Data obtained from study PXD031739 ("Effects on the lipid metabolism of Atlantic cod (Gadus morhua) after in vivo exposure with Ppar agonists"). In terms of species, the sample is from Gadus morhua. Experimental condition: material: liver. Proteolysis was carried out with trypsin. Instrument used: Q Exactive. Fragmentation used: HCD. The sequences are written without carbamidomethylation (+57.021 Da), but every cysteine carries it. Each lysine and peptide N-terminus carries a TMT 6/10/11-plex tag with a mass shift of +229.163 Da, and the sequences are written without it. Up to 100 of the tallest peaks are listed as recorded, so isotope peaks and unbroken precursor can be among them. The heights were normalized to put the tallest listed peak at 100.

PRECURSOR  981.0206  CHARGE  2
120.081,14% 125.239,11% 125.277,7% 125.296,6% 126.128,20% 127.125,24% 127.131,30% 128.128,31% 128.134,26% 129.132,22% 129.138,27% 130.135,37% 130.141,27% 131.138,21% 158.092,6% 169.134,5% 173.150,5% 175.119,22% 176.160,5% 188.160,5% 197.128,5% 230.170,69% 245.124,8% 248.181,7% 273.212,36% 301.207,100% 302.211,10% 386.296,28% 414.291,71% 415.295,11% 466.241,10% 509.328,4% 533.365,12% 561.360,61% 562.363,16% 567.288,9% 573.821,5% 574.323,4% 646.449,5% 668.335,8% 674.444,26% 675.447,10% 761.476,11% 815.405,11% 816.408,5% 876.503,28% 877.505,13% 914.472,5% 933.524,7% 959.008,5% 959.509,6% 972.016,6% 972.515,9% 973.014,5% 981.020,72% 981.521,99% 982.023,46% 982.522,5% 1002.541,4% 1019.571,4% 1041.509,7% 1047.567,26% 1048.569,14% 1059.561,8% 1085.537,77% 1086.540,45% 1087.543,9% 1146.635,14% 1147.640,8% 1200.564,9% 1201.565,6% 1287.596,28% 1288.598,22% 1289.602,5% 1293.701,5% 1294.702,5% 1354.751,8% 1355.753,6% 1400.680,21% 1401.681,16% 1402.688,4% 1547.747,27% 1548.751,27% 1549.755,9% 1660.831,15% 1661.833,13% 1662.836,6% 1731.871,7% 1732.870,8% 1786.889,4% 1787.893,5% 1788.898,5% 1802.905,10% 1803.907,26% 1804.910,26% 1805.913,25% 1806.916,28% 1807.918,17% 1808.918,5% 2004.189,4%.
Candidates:
1. AIFLSDGNVFTTGFSR (99%)
Molecular formula: C87[13C]4H138N21[15N]O26 | Precursor mass error: +0.5 ppm | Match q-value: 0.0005 | Residues whose order the peaks leave open: G13-S15
Fragment matches: 120.081 immonium F, 126.128 reporter, 127.125 reporter, 127.131 reporter, 128.128 reporter, 128.134 reporter, 129.132 reporter, 129.138 reporter, 130.135 reporter, 130.141 reporter, 131.138 reporter, 158.092 y1-NH3, 175.119 y1, 230.170 cleaved tag, 245.124 y2-NH3, 273.212 a1, 301.207 b1, 302.211 b1 isotope, 386.296 a2, 414.291 b2, 415.295 b2 isotope, 466.241 y4, 533.365 a3, 561.360 b3, 562.363 b3 isotope, 567.288 y5, 646.449 a4, 668.335 y6, 674.444 b4, 675.447 b4 isotope, 761.476 b5, 815.405 y7, 816.408 y7 isotope, 876.503 b6, 877.505 b6 isotope, 914.472 y8, 933.524 b7, 972.016 precursor-H2O 2+, 972.515 precursor-NH3 2+, 973.014 precursor-NH3 2+ isotope, 981.020 precursor 2+, 981.521 precursor 2+ isotope, 982.023 precursor 2+ 2nd isotope, 982.522 precursor 2+ 3rd isotope, 1019.571 a8, 1047.567 b8, 1048.569 b8 isotope, 1085.537 y10, 1086.540 y10 isotope, 1087.543 y10 2nd isotope, 1146.635 b9, 1147.640 b9 isotope, 1200.564 y11, 1201.565 y11 isotope, 1287.596 y12, 1288.598 y12 isotope, 1289.602 y12 2nd isotope, 1293.701 b10, 1294.702 b10 isotope, 1400.680 y13, 1401.681 y13 isotope, 1402.688 y13 2nd isotope, 1547.747 y14, 1548.751 y14 isotope, 1549.755 y14 2nd isotope, 1660.831 y15, 1661.833 y15 isotope, 1662.836 y15 2nd isotope